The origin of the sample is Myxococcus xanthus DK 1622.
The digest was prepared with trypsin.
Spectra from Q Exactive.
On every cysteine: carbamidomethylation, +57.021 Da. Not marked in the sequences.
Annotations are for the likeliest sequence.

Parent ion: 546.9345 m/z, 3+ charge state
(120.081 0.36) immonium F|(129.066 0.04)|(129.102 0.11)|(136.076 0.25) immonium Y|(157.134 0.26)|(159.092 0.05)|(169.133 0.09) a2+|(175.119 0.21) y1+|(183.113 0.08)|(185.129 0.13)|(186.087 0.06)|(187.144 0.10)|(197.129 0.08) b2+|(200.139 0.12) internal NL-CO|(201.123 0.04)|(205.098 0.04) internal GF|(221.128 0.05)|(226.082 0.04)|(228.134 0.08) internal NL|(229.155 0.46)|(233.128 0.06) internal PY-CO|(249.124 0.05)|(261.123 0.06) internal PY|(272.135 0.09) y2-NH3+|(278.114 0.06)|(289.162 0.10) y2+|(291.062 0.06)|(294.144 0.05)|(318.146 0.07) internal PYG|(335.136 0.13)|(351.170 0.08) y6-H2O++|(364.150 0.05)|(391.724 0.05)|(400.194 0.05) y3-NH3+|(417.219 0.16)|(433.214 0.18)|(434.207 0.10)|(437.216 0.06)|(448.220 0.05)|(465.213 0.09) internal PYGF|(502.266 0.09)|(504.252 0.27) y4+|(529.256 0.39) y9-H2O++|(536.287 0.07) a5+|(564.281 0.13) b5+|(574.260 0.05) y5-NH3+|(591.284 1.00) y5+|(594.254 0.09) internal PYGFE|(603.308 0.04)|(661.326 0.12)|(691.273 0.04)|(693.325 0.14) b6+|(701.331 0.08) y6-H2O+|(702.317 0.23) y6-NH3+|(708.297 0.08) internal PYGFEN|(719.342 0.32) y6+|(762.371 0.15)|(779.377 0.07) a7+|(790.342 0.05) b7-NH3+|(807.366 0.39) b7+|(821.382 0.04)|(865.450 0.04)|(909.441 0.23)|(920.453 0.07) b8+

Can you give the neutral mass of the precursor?
Result 1637.782 Da; calc: (m/z − 1.00728) × 3.

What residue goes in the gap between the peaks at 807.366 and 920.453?
The observed gap, 113.087, agrees with the residue mass of leucine or isoleucine (L/I), 113.084.

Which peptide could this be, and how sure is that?
VPYGFENLQSSQNR
Confidence in the match: almost certain, 99%